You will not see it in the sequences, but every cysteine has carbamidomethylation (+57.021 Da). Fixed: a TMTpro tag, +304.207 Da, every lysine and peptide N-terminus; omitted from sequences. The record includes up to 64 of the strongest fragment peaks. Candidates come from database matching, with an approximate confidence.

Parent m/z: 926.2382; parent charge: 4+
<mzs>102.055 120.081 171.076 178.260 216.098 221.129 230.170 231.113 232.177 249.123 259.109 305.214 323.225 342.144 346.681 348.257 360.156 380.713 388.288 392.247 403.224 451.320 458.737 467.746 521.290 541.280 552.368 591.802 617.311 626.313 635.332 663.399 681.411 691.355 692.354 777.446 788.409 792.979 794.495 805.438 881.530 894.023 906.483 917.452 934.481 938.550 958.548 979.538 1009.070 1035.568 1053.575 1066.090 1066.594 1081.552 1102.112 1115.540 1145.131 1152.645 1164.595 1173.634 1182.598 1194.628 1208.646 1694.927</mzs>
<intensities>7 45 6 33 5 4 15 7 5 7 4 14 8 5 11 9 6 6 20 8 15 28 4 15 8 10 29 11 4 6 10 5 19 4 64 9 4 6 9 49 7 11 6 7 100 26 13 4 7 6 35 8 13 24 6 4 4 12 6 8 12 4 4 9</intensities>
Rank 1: SENGLEFTSSGSANTETTKVN[Deamidated]GSLETK
P(correct): 99%
Alternatives: none in contention
Theoretical neutral mass: 3700.9101 Da
Cleavages seen: 23 of 26
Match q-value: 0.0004
Organism: Mus musculus
Observed mass: 3700.924 Da
Fragment ions:
102.055	imm(E)
120.081	imm(F)
216.098	internal-NT
221.129	internal-FT-CO
231.113	internal-FT-H2O
249.123	internal-FT
305.214	intact tag
392.247	b1
451.320	y1
521.290	b2
552.368	y2
635.332	b3
663.399	y3-H2O
681.411	y3
692.354	b4
777.446	a5
788.409	b5-NH3
792.979	y9^2
794.495	y4
805.438	b5
881.530	y5
894.023	y11^2
906.483	a6
917.452	b6-NH3
934.481	b6
938.550	y6
958.548	y12^2
1009.070	y13^2
1035.568	y7-H2O
1053.575	y7
1066.090	y14^2
1066.594	y14^2 13C
1081.552	b7
1145.131	y16^2
1152.645	y8
1164.595	b8-H2O
1173.634	y17^2
1182.598	b8
1208.646	y18-NH3^2

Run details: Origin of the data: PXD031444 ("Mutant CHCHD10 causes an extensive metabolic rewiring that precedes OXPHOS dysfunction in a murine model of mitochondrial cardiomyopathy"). Sampled organism(s): Mus musculus. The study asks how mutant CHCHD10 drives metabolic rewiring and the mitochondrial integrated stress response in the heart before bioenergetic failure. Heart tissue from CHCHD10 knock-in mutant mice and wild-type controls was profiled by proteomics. Conditions of this sample: material: heart. Digested with trypsin. Acquired on Orbitrap Fusion Lumos with HCD.